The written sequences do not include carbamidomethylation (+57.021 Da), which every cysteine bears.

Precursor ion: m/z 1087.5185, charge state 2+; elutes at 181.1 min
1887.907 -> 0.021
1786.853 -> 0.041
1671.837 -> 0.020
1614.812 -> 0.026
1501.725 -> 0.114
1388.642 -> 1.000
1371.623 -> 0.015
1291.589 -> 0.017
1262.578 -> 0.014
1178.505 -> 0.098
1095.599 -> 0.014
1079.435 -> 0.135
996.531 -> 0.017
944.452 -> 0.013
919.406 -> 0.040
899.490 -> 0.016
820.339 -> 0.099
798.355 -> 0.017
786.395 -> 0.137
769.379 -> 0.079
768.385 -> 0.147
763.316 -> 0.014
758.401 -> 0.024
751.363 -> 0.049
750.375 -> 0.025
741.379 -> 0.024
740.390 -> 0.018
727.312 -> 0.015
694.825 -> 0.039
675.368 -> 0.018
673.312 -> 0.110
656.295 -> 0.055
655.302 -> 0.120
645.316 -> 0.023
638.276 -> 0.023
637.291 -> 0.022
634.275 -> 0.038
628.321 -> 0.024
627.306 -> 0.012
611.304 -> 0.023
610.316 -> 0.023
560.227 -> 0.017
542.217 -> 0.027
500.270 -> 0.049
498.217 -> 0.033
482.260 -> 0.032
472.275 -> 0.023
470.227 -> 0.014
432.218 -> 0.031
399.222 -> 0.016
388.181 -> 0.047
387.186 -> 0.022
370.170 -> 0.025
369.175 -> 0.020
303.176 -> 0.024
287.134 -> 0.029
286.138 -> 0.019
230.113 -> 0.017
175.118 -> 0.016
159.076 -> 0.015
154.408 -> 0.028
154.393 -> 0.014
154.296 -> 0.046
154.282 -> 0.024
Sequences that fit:
1. SAQTN(deam)GLIPIVCVGESDEQR (prob. 0.99)
Precursor mass error: -4.4 ppm; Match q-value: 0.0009; Stretches of unproven order: S1-A2, S16-D17
Peak annotations:
b2: 159.08
y1: 175.12
internal QT: 230.11
internal N(deam)GL: 286.14
b3: 287.13
y2: 303.18
b4-H2O: 370.17
internal TN(deam)GL: 387.19
b4: 388.18
internal N(deam)GLI: 399.22
y3: 432.22
b6-H2O: 542.22
b6: 560.23
y5: 634.28
y11-H2O++: 637.29
a7: 645.32
b7-H2O: 655.30
b7: 673.31
y12++: 694.83
y13++: 751.36
a8: 758.40
y6: 763.32
b8-H2O: 768.39
b8: 786.40
y7: 820.34
y8: 919.41
y17++: 944.45
b10: 996.53
y9: 1079.44
b11: 1095.60
y10: 1178.51
y11: 1291.59
y12-NH3: 1371.62
y12: 1388.64
y13: 1501.73
y14: 1614.81
y15: 1671.84
y16: 1786.85
y17: 1887.91

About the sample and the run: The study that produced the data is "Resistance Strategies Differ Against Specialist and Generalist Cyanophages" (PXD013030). The sample: organism: Synechococcus; treatment: cyanophage infection. Enzyme used for proteolysis: trypsin. Which instrument and fragmentation? Q Exactive and HCD.